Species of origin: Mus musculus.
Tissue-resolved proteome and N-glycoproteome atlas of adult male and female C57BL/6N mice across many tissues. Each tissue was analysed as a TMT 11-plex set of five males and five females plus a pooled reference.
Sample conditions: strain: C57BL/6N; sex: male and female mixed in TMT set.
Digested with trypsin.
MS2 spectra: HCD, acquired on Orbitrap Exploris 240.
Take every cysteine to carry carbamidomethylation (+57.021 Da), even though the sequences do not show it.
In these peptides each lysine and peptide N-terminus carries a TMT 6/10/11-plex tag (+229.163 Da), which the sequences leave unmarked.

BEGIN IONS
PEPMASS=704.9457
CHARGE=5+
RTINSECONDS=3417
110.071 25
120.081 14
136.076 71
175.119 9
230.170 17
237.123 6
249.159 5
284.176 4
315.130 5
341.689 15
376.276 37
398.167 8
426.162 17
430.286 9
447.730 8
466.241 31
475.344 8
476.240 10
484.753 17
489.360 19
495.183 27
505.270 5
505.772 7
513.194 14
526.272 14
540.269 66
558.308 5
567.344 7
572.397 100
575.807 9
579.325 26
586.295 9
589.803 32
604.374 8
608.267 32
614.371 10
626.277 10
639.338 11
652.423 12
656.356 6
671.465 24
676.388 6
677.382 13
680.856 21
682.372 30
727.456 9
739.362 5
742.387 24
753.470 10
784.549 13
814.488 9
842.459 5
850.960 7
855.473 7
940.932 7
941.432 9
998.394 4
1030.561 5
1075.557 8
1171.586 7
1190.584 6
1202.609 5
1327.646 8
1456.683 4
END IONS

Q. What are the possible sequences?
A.
* SLHDPDGQVVTYVSEAHEHDGYLYLGSFR: almost certain, 99%

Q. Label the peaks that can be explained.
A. 110.071 (Imm-H) | 120.081 (Imm-F) | 136.076 (Imm-Y) | 175.119 (y1) | 230.170 (cleaved tag) | 284.176 (b3 2+) | 341.689 (b4 2+) | 398.167 (internal PDGQ) | 430.286 (b2) | 447.730 (b6 2+) | 466.241 (y4) | 476.240 (b7 2+) | 540.269 (b8 2+) | 567.344 (b3) | 579.325 (y5) | 589.803 (b9 2+) | 639.338 (b10 2+) | 680.856 (b11-H2O 2+) | 682.372 (b4) | 742.387 (y6) | 855.473 (y7) | 940.932 (y16 2+) | 941.432 (y16 2+ 13C) | 1075.557 (y9) | 1190.584 (y10) | 1327.646 (y11) | 1456.683 (y12)
Likely co-fragmented peptide: VLGDLSSEDGCTYLK [z=3] - 376.276 (y1) | 489.360 (y2) | 614.371 (b4) | 652.423 (y3) | 727.456 (b5) | 753.470 (y4) | 814.488 (b6) | 1030.561 (b8) | 1202.609 (b10)